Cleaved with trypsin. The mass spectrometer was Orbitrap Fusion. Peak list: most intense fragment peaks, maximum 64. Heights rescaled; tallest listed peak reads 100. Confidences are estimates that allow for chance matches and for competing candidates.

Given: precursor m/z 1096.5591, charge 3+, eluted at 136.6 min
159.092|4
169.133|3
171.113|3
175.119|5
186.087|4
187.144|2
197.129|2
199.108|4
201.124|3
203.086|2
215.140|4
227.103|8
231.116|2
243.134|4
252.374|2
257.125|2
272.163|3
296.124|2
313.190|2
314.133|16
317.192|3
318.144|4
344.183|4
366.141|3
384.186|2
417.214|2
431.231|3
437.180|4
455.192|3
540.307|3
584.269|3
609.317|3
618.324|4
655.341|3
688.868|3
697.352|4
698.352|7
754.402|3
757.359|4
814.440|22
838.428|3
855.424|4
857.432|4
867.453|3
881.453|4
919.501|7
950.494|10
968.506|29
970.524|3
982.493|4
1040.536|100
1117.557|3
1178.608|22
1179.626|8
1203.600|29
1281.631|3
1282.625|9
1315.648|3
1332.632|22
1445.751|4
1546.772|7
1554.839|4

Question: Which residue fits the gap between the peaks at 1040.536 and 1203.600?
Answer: The gap equals 163.064 and corresponds to tyrosine (Y), which has a residue mass of 163.063.

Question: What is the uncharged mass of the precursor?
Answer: M = (m/z − 1.00728) × 3 = 3286.655 Da.

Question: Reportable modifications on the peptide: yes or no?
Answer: No, none.

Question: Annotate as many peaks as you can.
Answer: y1 (175.119), y3 (317.192), y6 (618.324), y8 (814.440), y10 (1040.536), y11 (1203.600), y12 (1332.632), y14 (1546.772), b2 (171.113), b3 (272.163), b7 (655.341), b9 (855.424), b10 (968.506), b13 (1281.631), y15-H2O++ (838.428), b10-H2O (950.494), internal PV-CO (169.133), internal GQ (186.087), internal TL-CO (187.144), internal PV (197.129), internal TP (199.108), internal LS (201.124), internal TL (215.140), internal PE (227.103), internal LE (243.134), internal PTD-H2O (296.124), internal PTD (314.133), internal TLE (344.183), internal PTGQ (384.186), internal PTGQEA (584.269)

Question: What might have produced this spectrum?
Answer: VATPTGQEALPTDILSFTLEYPEPVTAEAAR - 0.99

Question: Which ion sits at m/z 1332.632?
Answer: The peak at m/z 1332.632 comes from y12, that is, the last 12 residues (EYPEPVTAEAAR), charge 1+.

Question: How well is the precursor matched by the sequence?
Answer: The calculated value is m/z 1096.5609, and the resulting error is -1.7 ppm.

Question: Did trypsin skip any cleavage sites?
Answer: Missed sites: 0.